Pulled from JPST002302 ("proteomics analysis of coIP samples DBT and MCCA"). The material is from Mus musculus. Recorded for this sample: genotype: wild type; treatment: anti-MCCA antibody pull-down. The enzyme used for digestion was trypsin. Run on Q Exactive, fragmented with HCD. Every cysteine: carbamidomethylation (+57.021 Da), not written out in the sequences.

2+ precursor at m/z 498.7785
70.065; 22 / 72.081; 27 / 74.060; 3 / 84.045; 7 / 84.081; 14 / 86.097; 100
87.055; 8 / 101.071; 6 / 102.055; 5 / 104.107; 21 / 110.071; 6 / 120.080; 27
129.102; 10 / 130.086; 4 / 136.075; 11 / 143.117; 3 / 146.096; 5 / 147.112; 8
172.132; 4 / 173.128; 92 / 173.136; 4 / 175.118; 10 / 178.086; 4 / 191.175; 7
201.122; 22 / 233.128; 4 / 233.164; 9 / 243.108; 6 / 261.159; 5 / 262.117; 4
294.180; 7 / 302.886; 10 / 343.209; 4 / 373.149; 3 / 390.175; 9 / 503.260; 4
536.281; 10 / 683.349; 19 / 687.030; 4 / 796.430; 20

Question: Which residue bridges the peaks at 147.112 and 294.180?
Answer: Taking the difference yields 147.068, in agreement with phenylalanine (F), residue mass 147.068.

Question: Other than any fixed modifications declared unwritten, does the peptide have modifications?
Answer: None.

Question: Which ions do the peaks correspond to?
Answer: Q-NH3 immonium (84.045), K-NH3 immonium (84.081), L/I immonium (86.097), N immonium (87.055), Q immonium (101.071), F immonium (120.080), y1-H2O (129.102), y1-NH3 (130.086), y1 (147.112), a2 (173.128), b2 (201.122), int(IF-CO) (233.164), int(NQ) (243.108), int(IF) (261.159), int(FN) (262.117), y2 (294.180), int(FNQ) (390.175), int(IFNQ) (503.260), y4 (536.281), y5 (683.349), y6 (796.430)

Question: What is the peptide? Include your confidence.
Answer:
1) SIIFNQFK, probability 0.99

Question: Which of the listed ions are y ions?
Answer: y1, y2, y4, y5 and y6.

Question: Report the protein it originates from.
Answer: ATP synthase F(1) complex subunit gamma, mitochondrial (Atp5f1c, Q91VR2), residues 184 to 191.

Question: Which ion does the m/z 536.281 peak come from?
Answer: That's y4 at m/z 536.281, in other words the last 4 residues (NQFK), charge 1+.